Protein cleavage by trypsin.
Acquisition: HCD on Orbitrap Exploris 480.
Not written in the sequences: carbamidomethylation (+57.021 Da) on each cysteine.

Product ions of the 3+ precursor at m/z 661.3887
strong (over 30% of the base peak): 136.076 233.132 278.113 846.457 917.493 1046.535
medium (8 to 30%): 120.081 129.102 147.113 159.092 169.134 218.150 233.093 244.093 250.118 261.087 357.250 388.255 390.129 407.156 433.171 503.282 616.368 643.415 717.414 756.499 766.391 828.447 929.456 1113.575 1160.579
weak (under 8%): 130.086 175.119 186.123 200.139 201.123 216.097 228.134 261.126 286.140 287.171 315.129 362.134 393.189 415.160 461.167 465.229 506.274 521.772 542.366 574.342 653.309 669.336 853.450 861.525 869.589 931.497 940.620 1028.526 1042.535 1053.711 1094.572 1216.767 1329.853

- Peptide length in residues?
  It contains 18 residues.

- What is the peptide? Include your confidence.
  M(+15.99)IPSHAIYLALLTGKPIK, 0.99

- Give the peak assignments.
  129.102 is y1-H2O | 130.086 is y1-NH3 | 136.076 is imm(Y) | 147.113 is y1 | 233.132 is a2 | 261.126 is b2 | 287.171 is int TGK | 357.250 is y3 | 393.189 is int PSHA | 465.229 is b8(2+) | 506.274 is int PSHAI | 521.772 is b9(2+) | 542.366 is y5 | 643.415 is y6 | 653.309 is b6 | 669.336 is int PSHAIY | 756.499 is y7 | 766.391 is b7 | 861.525 is y16(2+) | 869.589 is y8 | 929.456 is b8 | 940.620 is y9 | 1042.535 is b9 | 1053.711 is y10 | 1113.575 is b10 | 1216.767 is y11 | 1329.853 is y12

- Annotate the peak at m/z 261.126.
  The peak at m/z 261.126 is the ion b2, which here means the first 2 residues (MI), charge 1+.

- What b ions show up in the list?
  b2, b6, b7, b8, b9 and b10.

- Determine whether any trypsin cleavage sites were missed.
  No missed cleavages.